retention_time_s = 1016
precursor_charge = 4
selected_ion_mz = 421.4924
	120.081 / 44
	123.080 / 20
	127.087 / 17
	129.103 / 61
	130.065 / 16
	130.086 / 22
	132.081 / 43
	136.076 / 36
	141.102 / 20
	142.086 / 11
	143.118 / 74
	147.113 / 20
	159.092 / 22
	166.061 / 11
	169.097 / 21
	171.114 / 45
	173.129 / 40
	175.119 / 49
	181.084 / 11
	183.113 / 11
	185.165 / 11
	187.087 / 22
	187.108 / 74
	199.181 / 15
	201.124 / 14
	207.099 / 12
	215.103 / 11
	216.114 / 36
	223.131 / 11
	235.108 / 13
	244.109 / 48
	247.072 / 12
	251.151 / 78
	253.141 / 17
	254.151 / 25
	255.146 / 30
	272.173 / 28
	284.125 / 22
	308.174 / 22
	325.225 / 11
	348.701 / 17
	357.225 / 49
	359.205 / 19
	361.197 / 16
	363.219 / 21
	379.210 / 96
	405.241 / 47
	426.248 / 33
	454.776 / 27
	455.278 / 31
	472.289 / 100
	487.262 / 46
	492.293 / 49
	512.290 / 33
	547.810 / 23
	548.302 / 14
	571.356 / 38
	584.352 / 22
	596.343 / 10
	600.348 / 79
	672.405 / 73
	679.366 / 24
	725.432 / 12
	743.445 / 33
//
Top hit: LHQIPADVLNRPGPR 0.99
Theoretical neutral mass: 1681.9376 Da
Error: +1.7 ppm
Explained intensity: 28%
Bonds covered: 11 of 14
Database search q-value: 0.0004
Protein: Putative Vitamin B12 import system, periplasmic binding protein BtuF (NITMOv2_1827, A0A0K2GCB6)
Location: 259-273
Protein's organism: Nitrospira moscoviensis
Interpreted peaks: y1 (175.119), b2 (251.151), y2-NH3 (255.146), y2 (272.173), int(PAD) (284.125), y6²⁺ (348.701), b3-H2O (361.197), b3 (379.210), y7²⁺ (405.241), y4 (426.248), y8²⁺ (454.776), b4 (492.293), y9²⁺ (512.290), y10²⁺ (547.810), y6-NH3 (679.366)

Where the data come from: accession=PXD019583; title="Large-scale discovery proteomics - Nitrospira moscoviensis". Material from Nitrospira moscoviensis was analysed. Sample details: strain: M-1; genome: NZ_CP011801.1; material: cells; medium: NOB mineral salts medium with nitrite; setting: membrane bioreactor, steady state; extract: membrane protein fraction (DDM solubilised). Digestion was done with trypsin. Measurements were performed with Q Exactive as the instrument.